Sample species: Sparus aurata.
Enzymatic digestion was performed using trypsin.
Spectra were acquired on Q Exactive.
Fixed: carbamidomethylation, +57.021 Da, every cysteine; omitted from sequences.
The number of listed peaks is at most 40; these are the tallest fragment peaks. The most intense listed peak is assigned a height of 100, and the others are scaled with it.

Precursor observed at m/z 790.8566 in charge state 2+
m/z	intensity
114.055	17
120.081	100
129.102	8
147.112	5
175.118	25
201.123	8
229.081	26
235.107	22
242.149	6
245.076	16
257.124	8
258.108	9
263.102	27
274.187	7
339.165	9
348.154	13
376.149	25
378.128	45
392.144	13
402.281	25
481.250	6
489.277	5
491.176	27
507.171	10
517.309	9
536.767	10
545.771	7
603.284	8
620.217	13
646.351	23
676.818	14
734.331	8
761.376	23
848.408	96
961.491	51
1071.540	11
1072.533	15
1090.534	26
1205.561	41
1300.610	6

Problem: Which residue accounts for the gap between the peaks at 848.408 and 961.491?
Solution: Observed 113.083, residue mass 113.084, matched to leucine or isoleucine (L/I).

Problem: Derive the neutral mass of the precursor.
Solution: 1579.699 Da [(m/z − 1.00728) × 2].

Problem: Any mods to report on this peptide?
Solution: The answer is yes: acetylation on the N-terminus.

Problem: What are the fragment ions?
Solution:
  120.081 imm F
  848.408 y7
  961.491 y8
  378.128 internal DFD
  1205.561 y10
  263.102 internal DF
  491.176 b4
  229.081 b2
  1090.534 y9
  376.149 b3
  175.118 y1
  402.281 y3
  761.376 y6
  646.351 y5
  235.107 internal DF-CO
  114.055 b1
  245.076 internal DE
  1072.533 y9-H2O
  676.818 y11^2
  620.217 b5
  348.154 a3
  392.144 internal FDE
  536.767 y9-H2O^2
  507.171 internal DFDE
  517.309 y4
  603.284 y10^2
  201.123 internal LS
  734.331 y12^2
  274.187 y2
  545.771 y9^2
  481.250 y8^2

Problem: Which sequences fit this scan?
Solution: [+42.0106]-ADFDELSDEDKVR, probability 0.99

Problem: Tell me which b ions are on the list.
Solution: b1, b2, b3, b4 and b5.

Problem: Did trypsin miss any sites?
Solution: The peptide has 1, after K11.